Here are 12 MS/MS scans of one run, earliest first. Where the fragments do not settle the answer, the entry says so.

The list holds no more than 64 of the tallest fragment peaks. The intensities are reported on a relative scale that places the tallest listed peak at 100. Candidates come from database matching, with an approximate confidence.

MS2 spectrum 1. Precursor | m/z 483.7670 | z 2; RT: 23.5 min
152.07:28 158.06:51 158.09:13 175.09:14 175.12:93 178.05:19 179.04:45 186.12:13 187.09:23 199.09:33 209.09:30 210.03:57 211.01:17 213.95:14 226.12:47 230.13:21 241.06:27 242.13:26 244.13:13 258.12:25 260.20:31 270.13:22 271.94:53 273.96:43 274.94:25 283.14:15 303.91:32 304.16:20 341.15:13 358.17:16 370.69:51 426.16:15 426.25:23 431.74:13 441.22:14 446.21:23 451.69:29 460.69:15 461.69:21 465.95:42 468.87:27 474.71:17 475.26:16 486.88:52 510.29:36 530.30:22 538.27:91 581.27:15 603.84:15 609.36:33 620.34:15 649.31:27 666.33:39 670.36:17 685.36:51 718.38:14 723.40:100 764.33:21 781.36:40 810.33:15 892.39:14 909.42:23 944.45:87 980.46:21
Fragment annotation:
mz,ion
226.12,b2-H2O
244.13,b2
260.20,y2
341.15,b3-NH3
358.17,b3
426.25,y7^2
475.26,precursor-NH3^2
510.29,y4
609.36,y5
723.40,y6
ID: N(+0.98)KNVSYLK
Chance of being right: 0.95
Alternative assignments: none
Theoretical neutral mass: 965.5182 Da
Precursor neutral mass: 965.519 Da

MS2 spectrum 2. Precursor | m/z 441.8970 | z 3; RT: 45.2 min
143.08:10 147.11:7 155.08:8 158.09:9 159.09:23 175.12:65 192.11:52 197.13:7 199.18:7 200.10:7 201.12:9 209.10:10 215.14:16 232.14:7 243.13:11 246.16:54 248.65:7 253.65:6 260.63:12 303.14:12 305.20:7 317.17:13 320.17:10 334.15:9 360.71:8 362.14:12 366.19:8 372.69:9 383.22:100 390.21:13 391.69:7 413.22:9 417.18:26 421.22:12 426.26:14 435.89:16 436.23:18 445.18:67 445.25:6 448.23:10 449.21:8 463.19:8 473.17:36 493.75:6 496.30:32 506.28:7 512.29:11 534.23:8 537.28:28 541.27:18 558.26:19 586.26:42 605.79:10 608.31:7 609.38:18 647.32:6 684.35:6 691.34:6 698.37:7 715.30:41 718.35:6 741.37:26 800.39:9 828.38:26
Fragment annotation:
mz,ion
158.09,y1-NH3
175.12,y1
192.11,y3^2
209.10,internal-HA
215.14,internal-LE-CO
243.13,internal-LE
246.16,y2
248.65,y4^2
303.14,b2-NH3
305.20,y5^2
320.17,b2
360.71,y6-H2O^2
366.19,y3-NH3
383.22,y3
426.26,y7^2
435.89,precursor-H2O^3
436.23,precursor-NH3^3
445.18,a3
473.17,b3
493.75,y8-H2O^2
496.30,y4
558.26,a4
586.26,b4
609.38,y5
715.30,b5
800.39,a6
828.38,b6
ID: YRELELIHAR plus an aluminium ion in place of three protons (+23.958 Da), site not determined
Chance of being right: 0.90
Alternative assignments: none
Precursor neutral mass: 1322.669 Da

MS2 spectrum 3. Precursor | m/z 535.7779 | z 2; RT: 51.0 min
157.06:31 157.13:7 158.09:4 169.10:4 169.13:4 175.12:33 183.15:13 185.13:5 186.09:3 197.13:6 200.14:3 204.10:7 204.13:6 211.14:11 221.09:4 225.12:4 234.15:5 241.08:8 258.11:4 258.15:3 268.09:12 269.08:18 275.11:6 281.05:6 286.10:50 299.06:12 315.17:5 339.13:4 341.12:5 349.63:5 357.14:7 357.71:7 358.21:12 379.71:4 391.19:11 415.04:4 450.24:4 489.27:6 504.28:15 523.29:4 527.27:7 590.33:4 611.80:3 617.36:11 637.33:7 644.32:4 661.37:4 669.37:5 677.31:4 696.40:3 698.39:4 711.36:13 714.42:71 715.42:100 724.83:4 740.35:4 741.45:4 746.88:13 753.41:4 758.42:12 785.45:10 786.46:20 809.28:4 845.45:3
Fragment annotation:
mz,ion
157.06,b1
158.09,y1-NH3
169.10,internal-AP
175.12,y1
183.15,internal-PL-CO
211.14,internal-PL
258.11,a2
268.09,b2-H2O
269.08,b2-NH3
286.10,b2
339.13,b3-H2O
357.14,b3
357.71,y6^2
391.19,y3
504.28,y4
617.36,y5
696.40,y6-H2O
714.42,y6
785.45,y7
ID: (+27.99)-QEAPLITDR
Chance of being right: 0.85
Alternative assignments: none of these, probability 0.15
Theoretical neutral mass: 1069.5404 Da
Precursor neutral mass: 1069.541 Da

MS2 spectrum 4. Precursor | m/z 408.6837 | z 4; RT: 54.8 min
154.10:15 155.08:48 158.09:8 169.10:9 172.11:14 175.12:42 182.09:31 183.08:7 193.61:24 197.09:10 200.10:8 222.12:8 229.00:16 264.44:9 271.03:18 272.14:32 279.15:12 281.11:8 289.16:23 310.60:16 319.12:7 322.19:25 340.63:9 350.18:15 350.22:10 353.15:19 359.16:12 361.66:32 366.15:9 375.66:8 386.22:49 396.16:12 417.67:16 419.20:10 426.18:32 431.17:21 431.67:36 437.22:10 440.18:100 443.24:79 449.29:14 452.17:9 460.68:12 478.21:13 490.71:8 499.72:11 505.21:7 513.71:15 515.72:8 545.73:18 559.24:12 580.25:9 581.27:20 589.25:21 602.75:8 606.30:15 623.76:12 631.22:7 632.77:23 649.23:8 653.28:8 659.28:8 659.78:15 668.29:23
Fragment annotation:
mz,ion
155.08,internal-GP
158.09,y1-NH3
169.10,internal-AP
172.11,a2
175.12,y1
182.09,b2-H2O
183.08,b2-NH3
193.61,y3^2
200.10,b2
222.12,y4^2
272.14,y2-NH3
279.15,b3-H2O
289.16,y2
350.18,b4-H2O
386.22,y3
437.22,b5-H2O
443.24,y4
452.17,y7-NH3^2
460.68,y7^2
545.73,y9^2
580.25,y10-H2O^2
581.27,b7-H2O
589.25,y10^2
606.30,y5
623.76,y11-H2O^2
632.77,y11^2
659.28,y12-H2O^2
659.78,y12-NH3^2
668.29,y12^2
ID: QAPASSGIEFYGPNR, carrying a calcium ion in place of two protons (+37.947 Da) at an undetermined site
Chance of being right: 0.90
Alternative assignments: none
Precursor neutral mass: 1630.706 Da

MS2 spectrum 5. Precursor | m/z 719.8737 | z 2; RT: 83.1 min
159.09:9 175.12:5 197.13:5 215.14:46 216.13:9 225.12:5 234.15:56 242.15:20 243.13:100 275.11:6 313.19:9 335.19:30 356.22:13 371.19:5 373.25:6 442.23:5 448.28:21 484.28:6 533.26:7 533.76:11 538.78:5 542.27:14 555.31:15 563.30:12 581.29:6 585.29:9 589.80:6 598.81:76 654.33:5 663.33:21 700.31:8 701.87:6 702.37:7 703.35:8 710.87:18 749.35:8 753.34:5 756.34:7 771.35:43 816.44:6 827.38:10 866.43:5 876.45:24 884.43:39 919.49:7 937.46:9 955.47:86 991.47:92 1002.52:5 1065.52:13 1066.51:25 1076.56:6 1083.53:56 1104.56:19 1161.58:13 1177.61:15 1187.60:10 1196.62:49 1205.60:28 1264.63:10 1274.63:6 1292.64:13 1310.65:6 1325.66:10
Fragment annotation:
mz,ion
215.14,a2
216.13,y2-H2O
225.12,b2-H2O
234.15,y2
242.15,internal-IQ
243.13,b2
313.19,internal-IQA
335.19,y3
356.22,b3
371.19,internal-EIQ
442.23,internal-EIQA
448.28,y4
484.28,b4
533.26,y10-H2O^2
533.76,y10-NH3^2
542.27,y10^2
555.31,b5
563.30,y5
598.81,y11^2
654.33,y12-H2O^2
663.33,y12^2
700.31,y6
710.87,precursor-H2O^2
753.34,y7-H2O
771.35,y7
866.43,y8-H2O
876.45,b8
884.43,y8
937.46,y9-H2O
955.47,y9
991.47,b9
1065.52,y10-H2O
1066.51,y10-NH3
1076.56,a10
1083.53,y10
1104.56,b10
1177.61,a11
1187.60,b11-H2O
1196.62,y11
1205.60,b11
1264.63,a12
1274.63,b12-H2O
1292.64,b12
1325.66,y12
ID: LEIQAIADDITSK plus a sodium ion in place of a proton (+21.982 Da), site not determined
Chance of being right: 0.90
Alternative assignments: none
Precursor neutral mass: 1437.733 Da

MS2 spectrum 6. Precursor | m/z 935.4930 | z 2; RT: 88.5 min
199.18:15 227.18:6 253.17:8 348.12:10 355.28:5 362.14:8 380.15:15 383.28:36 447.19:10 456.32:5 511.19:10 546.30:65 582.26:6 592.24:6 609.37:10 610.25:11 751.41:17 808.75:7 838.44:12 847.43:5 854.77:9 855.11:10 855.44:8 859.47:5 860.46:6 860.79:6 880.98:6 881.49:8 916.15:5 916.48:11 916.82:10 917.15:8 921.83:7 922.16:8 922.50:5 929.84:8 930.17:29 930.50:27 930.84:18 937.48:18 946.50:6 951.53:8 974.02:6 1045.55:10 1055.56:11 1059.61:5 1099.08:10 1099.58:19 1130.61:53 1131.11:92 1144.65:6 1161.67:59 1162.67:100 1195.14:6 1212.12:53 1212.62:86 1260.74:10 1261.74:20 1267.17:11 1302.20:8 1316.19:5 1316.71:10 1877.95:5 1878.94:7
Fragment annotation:
mz,ion
362.14,b3-H2O
380.15,b3
511.19,b4
582.26,a5
592.24,b5-H2O
610.25,b5
751.41,y7
838.44,y8
951.53,y9
1161.67,y11
1260.74,y12
ID: YSEMVVPILSPD(-18.01)PAKNK
Chance of being right: 0.30
Alternative assignments: none of these, probability 0.70
Precursor neutral mass: 1868.971 Da

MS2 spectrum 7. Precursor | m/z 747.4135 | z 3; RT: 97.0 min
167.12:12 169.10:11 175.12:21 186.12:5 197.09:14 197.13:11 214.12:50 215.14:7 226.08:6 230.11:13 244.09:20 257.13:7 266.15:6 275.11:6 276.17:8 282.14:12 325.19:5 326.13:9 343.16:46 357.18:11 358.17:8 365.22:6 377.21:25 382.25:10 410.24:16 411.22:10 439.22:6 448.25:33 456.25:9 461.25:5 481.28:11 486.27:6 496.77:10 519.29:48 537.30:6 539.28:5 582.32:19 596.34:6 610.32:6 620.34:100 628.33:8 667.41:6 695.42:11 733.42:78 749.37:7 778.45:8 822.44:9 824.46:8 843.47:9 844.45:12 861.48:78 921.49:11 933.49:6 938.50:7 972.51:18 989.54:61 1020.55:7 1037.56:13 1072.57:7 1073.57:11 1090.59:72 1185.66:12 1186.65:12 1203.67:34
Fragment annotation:
mz,ion
175.12,y1
186.12,a2
197.09,b2-NH3
197.13,internal-LT-H2O
214.12,b2
215.14,internal-LT
226.08,internal-NE-H2O
230.11,internal-TQ
244.09,internal-NE
257.13,internal-QQ
276.17,y2
282.14,internal-VAE(-18.01)
326.13,b3-NH3
343.16,b3
357.18,internal-NEL
358.17,internal-TQQ
377.21,y3
410.24,internal-KVAE(-18.01)
439.22,b4-NH3
448.25,y4
456.25,b4
486.27,y9-H2O^2
519.29,y5
539.28,b5-H2O
610.32,b6-H2O
620.34,y6
628.33,b6
733.42,y7
843.47,y8-H2O
844.45,y8-NH3
861.48,y8
972.51,y9-NH3
989.54,y9
1037.56,b10
1072.57,y10-H2O
1073.57,y10-NH3
1090.59,y10
1185.66,y11-H2O
1186.65,y11-NH3
1203.67,y11
ID: VNELTAKVAE(-18.01)LTQQLTAATTR
Chance of being right: 0.30
Alternative assignments: none of these, probability 0.70
Precursor neutral mass: 2239.219 Da

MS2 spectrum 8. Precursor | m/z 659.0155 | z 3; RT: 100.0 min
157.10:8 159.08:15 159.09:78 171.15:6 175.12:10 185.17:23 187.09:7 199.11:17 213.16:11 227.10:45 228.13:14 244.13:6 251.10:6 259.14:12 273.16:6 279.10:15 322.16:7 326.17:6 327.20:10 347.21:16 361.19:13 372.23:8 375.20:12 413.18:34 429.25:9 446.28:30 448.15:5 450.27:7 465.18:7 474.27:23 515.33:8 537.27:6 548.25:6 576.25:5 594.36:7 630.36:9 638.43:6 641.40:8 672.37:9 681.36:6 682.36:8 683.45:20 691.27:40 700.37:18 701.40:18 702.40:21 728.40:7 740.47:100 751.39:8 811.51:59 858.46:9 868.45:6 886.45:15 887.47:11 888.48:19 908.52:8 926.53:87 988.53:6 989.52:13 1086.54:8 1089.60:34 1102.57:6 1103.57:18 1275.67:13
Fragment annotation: none
ID: not identified
Precursor neutral mass: 1974.025 Da

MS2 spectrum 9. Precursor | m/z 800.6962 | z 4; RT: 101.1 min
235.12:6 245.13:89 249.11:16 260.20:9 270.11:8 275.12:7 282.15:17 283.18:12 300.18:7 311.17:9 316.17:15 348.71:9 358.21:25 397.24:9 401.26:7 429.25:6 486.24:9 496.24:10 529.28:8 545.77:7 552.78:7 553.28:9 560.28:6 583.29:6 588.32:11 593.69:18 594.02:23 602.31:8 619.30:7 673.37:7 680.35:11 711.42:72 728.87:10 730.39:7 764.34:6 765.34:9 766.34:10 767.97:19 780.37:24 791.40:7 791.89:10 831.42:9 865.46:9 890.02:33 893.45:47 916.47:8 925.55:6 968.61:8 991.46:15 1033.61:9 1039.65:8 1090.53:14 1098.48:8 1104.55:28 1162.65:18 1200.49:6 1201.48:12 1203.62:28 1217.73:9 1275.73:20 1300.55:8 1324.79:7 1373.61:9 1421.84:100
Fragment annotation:
mz,ion
235.12,internal-PH
245.13,internal-PF
260.20,y2
270.11,internal-PGD
311.17,internal-PGGV
316.17,internal-FAP
358.21,internal-PFI
429.25,internal-APFI
529.28,internal-PGGVFA
552.78,b11^2
553.28,b11^2 13C
560.28,internal-PPHEV
593.69,y16^3
594.02,y16^3 13C
602.31,b12^2
673.37,b6
711.42,y13^2
730.39,b7
767.97,y14^2
865.46,a8
890.02,y16^2
893.45,b8
925.55,y17^2
968.61,y8
1039.65,y9
1104.55,b11
1203.62,b12
1324.79,y12
1421.84,y13
ID: LPPHEVGYPGGVFAPFIPGDLAE(-18.01)LKVKEIK
Chance of being right: 0.20
Alternative assignments: LPPHEVGYPGGVFAPFIPGDLAELKVKE(-18.01)IK, probability 0.20; none of these, probability 0.60
The fragments leave the site open.
Precursor neutral mass: 3198.756 Da

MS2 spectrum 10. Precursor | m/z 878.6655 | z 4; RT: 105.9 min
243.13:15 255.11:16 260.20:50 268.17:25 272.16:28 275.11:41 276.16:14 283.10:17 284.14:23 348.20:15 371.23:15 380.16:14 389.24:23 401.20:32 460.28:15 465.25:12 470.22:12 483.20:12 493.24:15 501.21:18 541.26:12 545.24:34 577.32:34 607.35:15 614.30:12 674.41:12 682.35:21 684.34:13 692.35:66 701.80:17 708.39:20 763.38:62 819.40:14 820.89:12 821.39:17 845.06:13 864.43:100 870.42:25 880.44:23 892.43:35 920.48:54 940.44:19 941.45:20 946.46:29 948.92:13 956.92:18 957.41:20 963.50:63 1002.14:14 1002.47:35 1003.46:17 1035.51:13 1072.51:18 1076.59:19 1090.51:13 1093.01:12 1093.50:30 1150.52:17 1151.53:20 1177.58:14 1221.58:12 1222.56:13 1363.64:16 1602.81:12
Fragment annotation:
mz,ion
260.20,y2
283.10,b4-NH3
371.23,y3-H2O
380.16,b5-NH3
389.24,y3
460.28,y4
493.24,b6-NH3
607.35,y5
708.39,y6
920.48,y8
1035.51,y9
1090.51,y32^3
1150.52,y10
1151.53,y10 13C
1221.58,y11
ID: ANGGPLGEGLDPLHPGGAFDPLGLADDPDTFAELK with a calcium ion in place of two protons (+37.947 Da); the site is not settled
Chance of being right: 0.40
Alternative assignments: none of these, probability 0.60
Precursor neutral mass: 3510.633 Da

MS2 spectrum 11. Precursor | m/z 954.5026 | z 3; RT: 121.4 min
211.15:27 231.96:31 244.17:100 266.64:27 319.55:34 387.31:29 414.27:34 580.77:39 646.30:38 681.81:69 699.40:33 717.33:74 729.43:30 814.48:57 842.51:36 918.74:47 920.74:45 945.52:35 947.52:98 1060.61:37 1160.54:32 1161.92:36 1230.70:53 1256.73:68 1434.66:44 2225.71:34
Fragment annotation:
mz,ion
211.15,internal-LP
244.17,y2
414.27,y4
580.77,b10^2
681.81,b12^2
699.40,y7
717.33,b13^2
947.52,y9
1060.61,y10
1160.54,b10
ID: EAELTNGRW(+31.99)AMAAVVGILFTDAVGLPK
Chance of being right: 0.35
Alternative assignments: none of these, probability 0.65
Precursor neutral mass: 2860.486 Da

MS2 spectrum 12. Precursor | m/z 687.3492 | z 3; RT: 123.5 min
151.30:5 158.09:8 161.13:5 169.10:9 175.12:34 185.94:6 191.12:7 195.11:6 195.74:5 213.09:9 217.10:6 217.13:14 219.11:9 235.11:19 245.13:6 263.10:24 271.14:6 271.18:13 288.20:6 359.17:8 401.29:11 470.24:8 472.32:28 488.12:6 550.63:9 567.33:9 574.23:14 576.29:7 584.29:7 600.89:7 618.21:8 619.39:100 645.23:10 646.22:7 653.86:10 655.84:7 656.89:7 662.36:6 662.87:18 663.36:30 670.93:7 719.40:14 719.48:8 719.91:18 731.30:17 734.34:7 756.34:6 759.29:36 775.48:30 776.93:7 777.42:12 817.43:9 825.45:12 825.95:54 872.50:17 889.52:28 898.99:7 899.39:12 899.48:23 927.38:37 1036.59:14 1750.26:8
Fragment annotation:
mz,ion
158.09,y1-NH3
169.10,internal-PA
175.12,y1
191.12,internal-FA-CO
217.13,internal-FP-CO
219.11,internal-FA
235.11,a2
245.13,internal-FP
263.10,b2
271.14,internal-NGV
271.18,y2-NH3
288.20,y2
359.17,internal-PFN
401.29,y3
472.32,y4
567.33,y10^2
584.29,internal-PAPFNG
618.21,a5
619.39,y5
646.22,b5
731.30,a6
759.29,b6
775.48,y7
777.42,y14^2
817.43,y15-NH3^2
872.50,y8-NH3
889.52,y8
899.39,a8
927.38,b8
1036.59,y9
ID: FDFPDIPAPFNGVFAILR plus an aluminium ion in place of three protons (+23.958 Da), site not determined
Chance of being right: 0.90
Alternative assignments: none
Precursor neutral mass: 2059.026 Da

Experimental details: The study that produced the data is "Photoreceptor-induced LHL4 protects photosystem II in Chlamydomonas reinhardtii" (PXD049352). Origin (species): Chlamydomonas reinhardtii. Enzyme: trypsin. MS/MS acquired on Orbitrap Exploris 480.